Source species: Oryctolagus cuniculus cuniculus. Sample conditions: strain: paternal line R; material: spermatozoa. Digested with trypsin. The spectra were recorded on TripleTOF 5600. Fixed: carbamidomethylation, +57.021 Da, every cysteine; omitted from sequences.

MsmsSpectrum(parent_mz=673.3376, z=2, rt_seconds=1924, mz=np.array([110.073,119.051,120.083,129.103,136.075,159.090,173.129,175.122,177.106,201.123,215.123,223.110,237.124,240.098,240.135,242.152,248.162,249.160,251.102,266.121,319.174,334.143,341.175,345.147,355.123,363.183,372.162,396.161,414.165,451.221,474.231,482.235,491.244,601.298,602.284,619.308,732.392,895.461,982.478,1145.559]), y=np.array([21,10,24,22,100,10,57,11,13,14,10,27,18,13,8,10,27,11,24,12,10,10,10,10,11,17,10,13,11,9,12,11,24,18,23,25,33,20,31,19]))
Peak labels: 248.162 [y2]; 363.183 [y3]; 491.244 [y4]; 619.308 [y5]; 732.392 [y6]; 895.461 [y7]; 982.478 [y8]; 1145.559 [y9]; 201.123 [b2]; 451.221 [b4]; 129.103 [y1-H2O]; 601.298 [y5-H2O]; 602.284 [y5-NH3]; 173.129 [a2]; 223.110 [int YS-CO]; 242.152 [int IQ]; 251.102 [int YS]; 414.165 [int YSY]; 136.075 [imm(Y)]
Potential peptides:
* SLYSYIQQDTK (99%)
Mods: none
Chemical formula: C60H92N14O21
Theoretical neutral mass: 1344.6561 Da
Error: +3.3 ppm
Bond coverage: 8 of 10
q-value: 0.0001
Order taken from the database: S1-L2, T10-K11